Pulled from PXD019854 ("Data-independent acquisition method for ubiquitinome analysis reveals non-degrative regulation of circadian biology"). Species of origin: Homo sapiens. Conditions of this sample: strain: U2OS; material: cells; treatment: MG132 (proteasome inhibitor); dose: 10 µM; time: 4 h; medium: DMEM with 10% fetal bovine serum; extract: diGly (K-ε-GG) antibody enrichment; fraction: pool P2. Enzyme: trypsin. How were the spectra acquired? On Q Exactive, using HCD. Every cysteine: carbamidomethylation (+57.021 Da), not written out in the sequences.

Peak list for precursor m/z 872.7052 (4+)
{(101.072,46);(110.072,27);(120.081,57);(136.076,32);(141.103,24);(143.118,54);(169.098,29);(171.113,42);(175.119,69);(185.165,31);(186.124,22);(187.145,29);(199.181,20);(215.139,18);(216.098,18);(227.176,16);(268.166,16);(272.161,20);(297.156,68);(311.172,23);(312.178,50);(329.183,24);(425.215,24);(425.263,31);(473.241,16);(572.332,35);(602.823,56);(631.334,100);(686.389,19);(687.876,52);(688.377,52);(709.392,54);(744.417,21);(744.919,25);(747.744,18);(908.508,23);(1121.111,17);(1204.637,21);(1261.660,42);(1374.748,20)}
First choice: AVTGPLFDFQGDPAQQGGTLILGPGNNIHFIHR
Assignment confidence: 90%
PTMs: none; Formula: C158H239N45O45; Theoretical neutral mass: 3486.7797 Da; Backbone bonds with an ion: 14 of 32; Protein: Peroxiredoxin-like 2C (PRXL2C, Q7RTV5); Measured neutral mass: 3486.792 Da; Residues the ladder does not order: A1-V2, P5-F7, D8-Q16, G17-L20, P24-I28
Peak assignments:
101.072 → Q immonium
110.072 → H immonium
120.081 → F immonium
141.103 → PA-CO internal
143.118 → a2
169.098 → PA internal
171.113 → b2
175.119 → y1
187.145 → TL-CO internal
199.181 → LI-CO internal
215.139 → TL internal
216.098 → GGT internal
227.176 → LI internal
268.166 → GPL internal
272.161 → b3
297.156 → PAQ internal
311.172 → b4-H2O
312.178 → y2
329.183 → b4
425.215 → PAQQ internal
425.263 → y3
473.241 → PLFD internal
572.332 → y4
602.823 → y10^2
631.334 → y11^2
686.389 → b7
687.876 → y12^2
688.377 → y12^2 M+1
709.392 → y5
744.417 → y13^2
744.919 → y13^2 M+1
908.508 → y17^2
1204.637 → y10
1261.660 → y11
1374.748 → y12